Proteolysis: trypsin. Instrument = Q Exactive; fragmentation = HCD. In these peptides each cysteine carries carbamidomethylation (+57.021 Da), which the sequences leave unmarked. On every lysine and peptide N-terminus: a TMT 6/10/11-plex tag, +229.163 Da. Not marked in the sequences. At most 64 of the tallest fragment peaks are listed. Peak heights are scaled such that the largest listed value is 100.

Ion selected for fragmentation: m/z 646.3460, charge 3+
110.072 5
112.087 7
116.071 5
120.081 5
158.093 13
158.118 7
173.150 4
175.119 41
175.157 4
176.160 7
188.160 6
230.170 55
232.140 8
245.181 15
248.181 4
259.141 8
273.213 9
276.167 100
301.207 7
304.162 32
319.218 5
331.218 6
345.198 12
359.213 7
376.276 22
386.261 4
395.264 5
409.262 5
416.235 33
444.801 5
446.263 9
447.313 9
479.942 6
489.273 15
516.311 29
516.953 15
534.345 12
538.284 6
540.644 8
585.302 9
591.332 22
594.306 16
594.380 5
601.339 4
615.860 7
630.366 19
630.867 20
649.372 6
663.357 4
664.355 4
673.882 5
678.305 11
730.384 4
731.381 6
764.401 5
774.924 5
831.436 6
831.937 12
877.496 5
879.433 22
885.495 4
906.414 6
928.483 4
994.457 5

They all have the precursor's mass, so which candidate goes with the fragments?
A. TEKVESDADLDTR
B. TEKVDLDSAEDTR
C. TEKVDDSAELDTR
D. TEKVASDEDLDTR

Candidate B, TEKVDLDSAEDTR.

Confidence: 0.99
Ions assigned: Imm-R-17 at 112.09; y1-17 at 158.09; y1 at 175.12; tag ion at 230.17; y2-17 at 259.14; y2 at 276.17; b1 at 331.22; b3(2+) at 409.26; b5(2+) at 516.31; b7(2+) at 630.37; b7(2+) iso1 at 630.87; b8(2+) at 673.88; y6 at 678.31; y11-18(2+) at 730.38; b11(2+) at 831.44; y8 at 906.41